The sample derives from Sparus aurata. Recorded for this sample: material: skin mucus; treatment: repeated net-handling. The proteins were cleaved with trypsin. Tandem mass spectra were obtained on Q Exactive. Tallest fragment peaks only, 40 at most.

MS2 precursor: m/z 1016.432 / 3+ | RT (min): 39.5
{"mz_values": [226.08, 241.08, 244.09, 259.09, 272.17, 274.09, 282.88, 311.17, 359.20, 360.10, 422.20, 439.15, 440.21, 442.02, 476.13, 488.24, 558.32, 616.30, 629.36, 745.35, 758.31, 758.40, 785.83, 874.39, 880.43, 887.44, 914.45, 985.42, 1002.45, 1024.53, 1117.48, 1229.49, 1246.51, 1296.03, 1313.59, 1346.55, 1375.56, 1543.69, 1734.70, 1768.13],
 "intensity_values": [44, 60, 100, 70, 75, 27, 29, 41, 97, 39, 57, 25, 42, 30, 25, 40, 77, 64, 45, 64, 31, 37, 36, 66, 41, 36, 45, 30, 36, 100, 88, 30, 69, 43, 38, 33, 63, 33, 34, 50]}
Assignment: ENLTVTSSHSQETEEEEDQEEQESPR (prob. 0.99)
Mods: none
Elemental formula: C120H187N35O58
Share of listed intensity explained: 57%
Cleavages seen: 13 of 25
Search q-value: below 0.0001
Protein: Neurabin-1 (ppp1r9ala, A0A671YJA8)
Position in protein: 1061-1086
Taxon: Sparus aurata
Precursor neutral mass: 3046.274 Da
Order not shown by the fragments: E1-N2, L3-E12, T13-E14, P25-R26
Peak assignments: [(244.09, "b2"), (359.20, "y3"), (1117.48, "y9"), (272.17, "y2"), (259.09, "internal EE"), (1246.51, "y10"), (874.39, "y7"), (616.30, "y5"), (745.35, "y6"), (1375.56, "y11"), (241.08, "internal EE-H2O"), (226.08, "b2-H2O"), (440.21, "b4-H2O"), (488.24, "y4"), (1313.59, "b12"), (1002.45, "y8"), (1734.70, "y14"), (1543.69, "b14"), (1229.49, "y10-NH3"), (985.42, "y8-NH3")]